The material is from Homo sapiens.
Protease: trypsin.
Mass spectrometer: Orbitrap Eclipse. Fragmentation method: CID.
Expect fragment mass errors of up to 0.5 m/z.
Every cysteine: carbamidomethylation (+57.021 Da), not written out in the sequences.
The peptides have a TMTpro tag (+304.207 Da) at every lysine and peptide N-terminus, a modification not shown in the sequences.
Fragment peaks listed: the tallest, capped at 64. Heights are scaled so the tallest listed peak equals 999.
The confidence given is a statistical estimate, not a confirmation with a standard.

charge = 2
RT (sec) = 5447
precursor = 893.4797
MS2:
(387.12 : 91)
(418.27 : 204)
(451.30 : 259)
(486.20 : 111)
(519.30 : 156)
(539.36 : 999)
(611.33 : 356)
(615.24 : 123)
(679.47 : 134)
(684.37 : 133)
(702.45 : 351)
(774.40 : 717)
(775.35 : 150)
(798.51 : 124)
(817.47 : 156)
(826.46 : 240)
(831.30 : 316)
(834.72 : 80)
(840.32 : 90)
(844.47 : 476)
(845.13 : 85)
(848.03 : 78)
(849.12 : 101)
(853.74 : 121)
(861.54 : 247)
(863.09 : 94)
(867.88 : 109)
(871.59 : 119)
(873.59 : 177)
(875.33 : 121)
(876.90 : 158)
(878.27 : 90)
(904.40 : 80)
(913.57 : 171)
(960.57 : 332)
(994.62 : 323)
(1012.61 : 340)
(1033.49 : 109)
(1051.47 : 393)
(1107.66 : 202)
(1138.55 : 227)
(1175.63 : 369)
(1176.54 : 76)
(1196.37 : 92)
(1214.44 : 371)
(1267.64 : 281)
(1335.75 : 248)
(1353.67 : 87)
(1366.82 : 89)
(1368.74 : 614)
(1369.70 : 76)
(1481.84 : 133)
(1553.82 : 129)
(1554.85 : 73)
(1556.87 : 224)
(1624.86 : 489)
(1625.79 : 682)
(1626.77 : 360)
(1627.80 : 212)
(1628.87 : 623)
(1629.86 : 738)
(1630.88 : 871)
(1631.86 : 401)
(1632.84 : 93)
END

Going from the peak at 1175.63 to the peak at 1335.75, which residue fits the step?
Here the gap is 160.12, a match for cysteine (C) with carbamidomethylation with its residue mass of 160.03.

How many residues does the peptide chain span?
9 residues long.

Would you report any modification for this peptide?
No, none to report.

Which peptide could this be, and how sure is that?
- LTCFSVYCK [99%]

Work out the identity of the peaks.
b1+: 418.27
y1+: 451.30
b2+: 519.30
y2+: 611.33
b3+: 679.47
y3+: 774.40
y3+ isotope: 775.35
a4+: 798.51
b4+: 826.46
y4+: 873.59
b5+: 913.57
y5+: 960.57
b6-H2O+: 994.62
b6+: 1012.61
y6+: 1107.66
b7+: 1175.63
b7+ isotope: 1176.54
y7+: 1267.64
b8+: 1335.75
y8+: 1368.74
y8+ isotope: 1369.70